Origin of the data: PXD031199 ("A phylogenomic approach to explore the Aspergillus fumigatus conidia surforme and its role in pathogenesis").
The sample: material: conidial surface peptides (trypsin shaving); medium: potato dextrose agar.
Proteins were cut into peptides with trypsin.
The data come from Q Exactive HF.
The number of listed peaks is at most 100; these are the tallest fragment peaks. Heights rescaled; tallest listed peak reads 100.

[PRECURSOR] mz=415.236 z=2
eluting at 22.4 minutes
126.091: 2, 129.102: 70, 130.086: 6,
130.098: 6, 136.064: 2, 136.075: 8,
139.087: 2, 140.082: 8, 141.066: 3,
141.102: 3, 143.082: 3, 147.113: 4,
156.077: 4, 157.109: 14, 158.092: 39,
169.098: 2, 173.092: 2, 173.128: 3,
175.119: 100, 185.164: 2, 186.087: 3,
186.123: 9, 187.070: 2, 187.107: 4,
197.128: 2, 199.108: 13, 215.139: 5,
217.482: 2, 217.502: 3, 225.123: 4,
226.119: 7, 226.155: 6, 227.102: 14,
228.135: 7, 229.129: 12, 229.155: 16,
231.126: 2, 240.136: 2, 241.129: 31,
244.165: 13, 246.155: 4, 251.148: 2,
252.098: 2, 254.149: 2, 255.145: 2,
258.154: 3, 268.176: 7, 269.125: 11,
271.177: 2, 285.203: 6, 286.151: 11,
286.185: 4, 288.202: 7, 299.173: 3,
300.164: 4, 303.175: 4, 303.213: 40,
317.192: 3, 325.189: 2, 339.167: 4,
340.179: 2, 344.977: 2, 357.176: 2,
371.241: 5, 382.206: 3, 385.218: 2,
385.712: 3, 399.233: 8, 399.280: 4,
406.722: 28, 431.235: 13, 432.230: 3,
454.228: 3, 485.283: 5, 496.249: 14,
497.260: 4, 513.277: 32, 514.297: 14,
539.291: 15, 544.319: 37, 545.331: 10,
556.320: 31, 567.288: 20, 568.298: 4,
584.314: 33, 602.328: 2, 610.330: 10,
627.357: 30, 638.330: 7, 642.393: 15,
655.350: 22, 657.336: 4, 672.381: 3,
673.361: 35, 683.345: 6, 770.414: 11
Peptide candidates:
  RELNAAR (0.99)
Mods: none
Formula: C33H60N14O11
Intensity explained: 54%
Specificity: one end was not made by the enzyme
Fragment assignments:
ion	m/z
y1+ +R	175.119
y2+ +A	246.155
y3+ +A	317.192
y4+ +N	431.235
y5+ +L	544.319
y6+ +E	673.361
b2+ +RE	286.151
b3+ +L	399.233
b4+ +N	513.277
b5+ +A	584.314
b6+ +A	655.350
y1-H2O+	157.109
y1-NH3+	158.092
y2-NH3+	229.129
y3-NH3+	300.164
b2-NH3+	269.125
b3-NH3+	382.206
b4-NH3+	496.249
b5-NH3+	567.288
b6-NH3+	638.330
a2+	258.154
a3+	371.241
a4+	485.283
a5+	556.320
a6+	627.357
p-NH3++	406.722
int AA	143.082
int NA	186.087
int LN	228.135
int LNA	299.173
int ELN-H2O	339.167
int ELN	357.176